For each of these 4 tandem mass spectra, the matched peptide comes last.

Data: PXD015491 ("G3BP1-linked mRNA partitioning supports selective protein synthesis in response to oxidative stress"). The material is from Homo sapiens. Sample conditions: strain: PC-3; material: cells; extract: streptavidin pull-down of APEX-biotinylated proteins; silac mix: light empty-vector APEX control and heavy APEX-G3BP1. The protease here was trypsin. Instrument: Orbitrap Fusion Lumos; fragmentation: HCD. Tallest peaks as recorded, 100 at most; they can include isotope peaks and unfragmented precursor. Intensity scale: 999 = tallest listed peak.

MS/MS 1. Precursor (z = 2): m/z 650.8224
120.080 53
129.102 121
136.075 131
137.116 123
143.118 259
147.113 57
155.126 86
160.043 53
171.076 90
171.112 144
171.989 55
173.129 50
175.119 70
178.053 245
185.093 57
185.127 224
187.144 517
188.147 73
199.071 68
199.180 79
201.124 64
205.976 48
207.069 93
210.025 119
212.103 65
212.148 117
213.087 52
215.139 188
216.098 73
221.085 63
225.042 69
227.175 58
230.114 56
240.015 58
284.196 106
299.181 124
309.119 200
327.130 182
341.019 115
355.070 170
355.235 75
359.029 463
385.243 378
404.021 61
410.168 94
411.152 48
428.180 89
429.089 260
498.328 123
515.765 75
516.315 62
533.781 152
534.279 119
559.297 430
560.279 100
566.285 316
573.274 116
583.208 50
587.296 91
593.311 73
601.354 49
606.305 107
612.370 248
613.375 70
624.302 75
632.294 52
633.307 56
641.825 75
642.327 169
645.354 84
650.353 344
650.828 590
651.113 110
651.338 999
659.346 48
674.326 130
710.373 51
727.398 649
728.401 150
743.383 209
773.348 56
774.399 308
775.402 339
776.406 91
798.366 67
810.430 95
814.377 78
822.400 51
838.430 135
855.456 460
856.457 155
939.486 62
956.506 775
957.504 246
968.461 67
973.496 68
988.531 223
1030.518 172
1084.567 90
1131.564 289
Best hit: ESQTQDNITVR[Label:13C(6)15N(4)]
Match confidence: 99%
Assignments: 185.127 is y1; 284.196 is y2; 385.243 is y3; 498.328 is y4; 612.370 is y5; 727.398 is y6; 855.456 is y7; 956.506 is y8; 1084.567 is y9; 710.373 is y6-NH3; 838.430 is y7-NH3; 939.486 is y8-NH3; 533.781 is y9-H2O²⁺; 199.071 is b2-H2O; 327.130 is b3-H2O; 428.180 is b4-H2O; 534.279 is y9-H2O²⁺ M+1; 613.375 is y5 M+1; 728.401 is y6 M+1; 856.457 is y7 M+1; 957.504 is y8 M+1

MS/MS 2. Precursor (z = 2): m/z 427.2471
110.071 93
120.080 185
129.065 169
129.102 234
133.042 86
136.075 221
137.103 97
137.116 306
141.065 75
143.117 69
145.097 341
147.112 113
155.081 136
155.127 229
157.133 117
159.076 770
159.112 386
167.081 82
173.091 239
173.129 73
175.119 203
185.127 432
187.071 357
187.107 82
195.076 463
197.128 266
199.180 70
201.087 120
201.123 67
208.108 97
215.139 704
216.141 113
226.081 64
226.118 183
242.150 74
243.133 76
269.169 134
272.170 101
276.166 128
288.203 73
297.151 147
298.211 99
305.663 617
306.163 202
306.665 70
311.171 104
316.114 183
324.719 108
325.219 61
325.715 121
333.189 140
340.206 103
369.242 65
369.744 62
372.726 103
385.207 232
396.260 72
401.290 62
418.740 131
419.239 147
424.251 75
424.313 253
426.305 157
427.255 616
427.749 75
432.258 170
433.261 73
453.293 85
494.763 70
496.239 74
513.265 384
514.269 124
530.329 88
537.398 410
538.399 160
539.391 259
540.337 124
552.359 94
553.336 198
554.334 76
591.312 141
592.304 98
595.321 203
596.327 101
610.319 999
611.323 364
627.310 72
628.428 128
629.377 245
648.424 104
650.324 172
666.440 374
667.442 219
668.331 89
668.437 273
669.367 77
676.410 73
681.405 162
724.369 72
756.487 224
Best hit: TAEVLANK[Label:13C(6)15N(2)]
Match confidence: 90%
Assignments: 155.127 is y1; 269.169 is y2; 340.206 is y3; 453.293 is y4; 552.359 is y5; 681.405 is y6; 173.091 is b2; 137.116 is y1-H2O; 155.081 is b2-H2O; 145.097 is a2

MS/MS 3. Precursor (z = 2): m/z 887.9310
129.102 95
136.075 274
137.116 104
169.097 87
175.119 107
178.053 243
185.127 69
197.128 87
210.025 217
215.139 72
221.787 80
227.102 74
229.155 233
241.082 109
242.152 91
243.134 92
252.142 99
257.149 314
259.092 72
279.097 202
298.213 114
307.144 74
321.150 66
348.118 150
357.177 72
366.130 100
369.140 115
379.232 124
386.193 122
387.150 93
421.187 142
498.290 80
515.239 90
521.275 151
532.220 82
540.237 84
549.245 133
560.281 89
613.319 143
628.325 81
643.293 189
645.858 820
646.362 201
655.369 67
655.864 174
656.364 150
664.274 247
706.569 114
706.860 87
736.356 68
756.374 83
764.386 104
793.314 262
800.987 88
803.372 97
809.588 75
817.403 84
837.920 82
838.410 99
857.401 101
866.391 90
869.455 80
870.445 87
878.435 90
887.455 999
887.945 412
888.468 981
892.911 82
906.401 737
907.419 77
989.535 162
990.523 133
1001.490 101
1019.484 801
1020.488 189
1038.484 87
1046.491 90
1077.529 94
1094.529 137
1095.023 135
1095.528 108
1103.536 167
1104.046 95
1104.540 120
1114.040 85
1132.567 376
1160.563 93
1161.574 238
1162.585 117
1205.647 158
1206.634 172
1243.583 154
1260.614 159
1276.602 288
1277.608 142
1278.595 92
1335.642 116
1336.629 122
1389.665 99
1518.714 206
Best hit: LE[Methyl]EEQIILEDQNC[Carbamidomethyl]K
Match confidence: 85%
Assignments: 307.144 is y2; 421.187 is y3; 549.245 is y4; 664.274 is y5; 793.314 is y6; 906.401 is y7; 1019.484 is y8; 1132.567 is y9; 1260.614 is y10; 1389.665 is y11; 1518.714 is y12; 257.149 is b2; 386.193 is b3; 515.239 is b4; 643.293 is b5; 756.374 is b6; 869.455 is b7; 129.102 is y1-H2O; 532.220 is y4-NH3; 229.155 is a2; 369.140 is internal-EEQ-H2O; 387.150 is internal-EEQ; 1020.488 is y8 M+1

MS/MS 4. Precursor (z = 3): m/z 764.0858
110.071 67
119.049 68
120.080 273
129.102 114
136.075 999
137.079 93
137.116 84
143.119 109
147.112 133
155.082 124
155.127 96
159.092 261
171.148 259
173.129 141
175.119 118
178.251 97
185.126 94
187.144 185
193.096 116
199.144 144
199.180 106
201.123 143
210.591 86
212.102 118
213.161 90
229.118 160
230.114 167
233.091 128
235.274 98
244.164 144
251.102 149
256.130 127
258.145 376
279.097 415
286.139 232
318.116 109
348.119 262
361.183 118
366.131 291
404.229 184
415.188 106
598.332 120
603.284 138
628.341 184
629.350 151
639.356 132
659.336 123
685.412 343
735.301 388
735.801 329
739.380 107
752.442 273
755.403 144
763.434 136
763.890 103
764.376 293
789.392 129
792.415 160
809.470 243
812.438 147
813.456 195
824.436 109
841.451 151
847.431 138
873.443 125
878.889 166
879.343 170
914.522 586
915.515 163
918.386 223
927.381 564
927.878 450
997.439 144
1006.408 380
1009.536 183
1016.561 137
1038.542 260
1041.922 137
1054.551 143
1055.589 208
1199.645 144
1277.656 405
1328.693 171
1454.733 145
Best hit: VVGFHVLGPNAGEVTQGFAAALK[Label:13C(6)15N(2)]
Match confidence: 90%
Assignments: 155.127 is y1; 685.412 is y7; 813.456 is y8; 914.522 is y9; 1199.645 is y12; 199.144 is b2; 639.356 is b6; 752.442 is b7; 809.470 is b8; 1277.656 is b13; 739.380 is b15²⁺; 137.116 is y1-H2O; 1009.536 is y20-NH3²⁺; 171.148 is a2; 286.139 is internal-GEV; 361.183 is internal-FAAA; 110.071 is imm(H); 120.080 is imm(F)